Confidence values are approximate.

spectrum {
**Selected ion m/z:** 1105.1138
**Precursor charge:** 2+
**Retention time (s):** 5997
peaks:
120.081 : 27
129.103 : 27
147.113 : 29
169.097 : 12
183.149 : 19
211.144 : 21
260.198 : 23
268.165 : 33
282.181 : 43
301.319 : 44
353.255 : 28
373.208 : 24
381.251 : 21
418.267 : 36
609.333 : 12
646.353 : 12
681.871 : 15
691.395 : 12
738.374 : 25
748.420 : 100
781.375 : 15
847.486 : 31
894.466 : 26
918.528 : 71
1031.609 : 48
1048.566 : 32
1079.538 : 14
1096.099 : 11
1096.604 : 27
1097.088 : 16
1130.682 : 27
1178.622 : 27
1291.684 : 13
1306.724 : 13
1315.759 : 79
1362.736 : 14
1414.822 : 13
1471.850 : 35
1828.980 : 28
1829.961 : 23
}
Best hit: LPAVGGNEGVGQVIAVGSSVSALK
Certainty: firm
Chemical formula: C96H165N27O32; Precursor error: +0.7 ppm; Explained intensity: 83%; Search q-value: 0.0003; Source protein: Enoyl-[acyl-carrier-protein] reductase, mitochondrial (Mecr, Q9DCS3); Residues: 100-123; Stretches of unproven order: G5-N7, G11-Q12, S18-V20, S21-A22
Peak assignments: 147.113 is y1, 260.198 is y2, 418.267 is y4, 691.395 is y7, 748.420 is y8, 847.486 is y9, 918.528 is y10, 1031.609 is y11, 1130.682 is y12, 1315.759 is y14, 1414.822 is y15, 1471.850 is y16, 1828.980 is y20, 1048.566 is y23(2+), 211.144 is b2, 282.181 is b3, 381.251 is b4, 609.333 is b7, 738.374 is b8, 894.466 is b10, 1079.538 is b12, 1178.622 is b13, 1291.684 is b14, 1362.736 is b15, 129.103 is y1-H2O, 183.149 is a2, 353.255 is a4, 1096.099 is precursor-H2O(2+), 1096.604 is precursor-NH3(2+), 169.097 is int PA, 268.165 is int PAV

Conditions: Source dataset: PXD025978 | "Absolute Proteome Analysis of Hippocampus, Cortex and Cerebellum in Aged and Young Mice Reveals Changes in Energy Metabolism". Taxon: Mus musculus. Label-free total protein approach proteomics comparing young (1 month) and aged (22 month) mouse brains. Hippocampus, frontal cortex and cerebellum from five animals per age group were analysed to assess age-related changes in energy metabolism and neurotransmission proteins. Conditions of this sample: strain: C57BL/10J; extract: SDS lysate, MED FASP LysC and trypsin digest. Peptides were produced with trypsin as the protease. Measured on Q Exactive HF (HCD).